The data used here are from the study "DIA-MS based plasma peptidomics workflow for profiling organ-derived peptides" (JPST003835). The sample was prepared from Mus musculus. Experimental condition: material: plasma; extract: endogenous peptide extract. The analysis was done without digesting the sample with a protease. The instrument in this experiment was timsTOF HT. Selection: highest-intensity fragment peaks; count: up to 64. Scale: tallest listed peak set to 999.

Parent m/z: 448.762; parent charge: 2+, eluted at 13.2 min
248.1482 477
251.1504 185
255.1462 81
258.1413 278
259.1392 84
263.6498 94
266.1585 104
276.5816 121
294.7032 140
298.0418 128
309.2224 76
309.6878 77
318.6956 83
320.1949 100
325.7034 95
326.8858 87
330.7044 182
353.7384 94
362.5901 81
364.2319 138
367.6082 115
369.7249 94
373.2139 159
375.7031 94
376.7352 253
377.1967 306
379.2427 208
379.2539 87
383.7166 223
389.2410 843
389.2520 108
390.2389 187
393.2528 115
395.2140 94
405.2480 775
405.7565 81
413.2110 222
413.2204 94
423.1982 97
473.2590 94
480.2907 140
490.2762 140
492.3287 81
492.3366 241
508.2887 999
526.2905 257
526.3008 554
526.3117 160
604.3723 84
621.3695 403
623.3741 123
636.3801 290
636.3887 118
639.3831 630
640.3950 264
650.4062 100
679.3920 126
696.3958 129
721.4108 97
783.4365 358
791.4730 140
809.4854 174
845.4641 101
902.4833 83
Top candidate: SGLLHKEL, probability 99%
PTMs: none
Calculated mass: 895.5127 Da
Stretches of unproven order: E7-L8
Peak annotations:
| m/z | ion |
|---|---|
| 389.2410 | y3 |
| 526.3008 | y4 |
| 263.6498 | y4++ |
| 639.3831 | y5 |
| 320.1949 | y5++ |
| 376.7352 | y6++ |
| 809.4854 | y7 |
| 405.2480 | y7++ |
| 258.1413 | b3 |
| 508.2887 | b5 |
| 636.3801 | b6 |
| 318.6956 | b6++ |
| 621.3695 | y5-H2O |
| 791.4730 | y7-H2O |
| 490.2762 | b5-H2O |
| 309.6878 | b6-H2O++ |
| 480.2907 | a5 |
| 251.1504 | internal LH |
| 364.2319 | internal LLH |
| 379.2427 | internal LHK |
| 492.3287 | internal LLHK |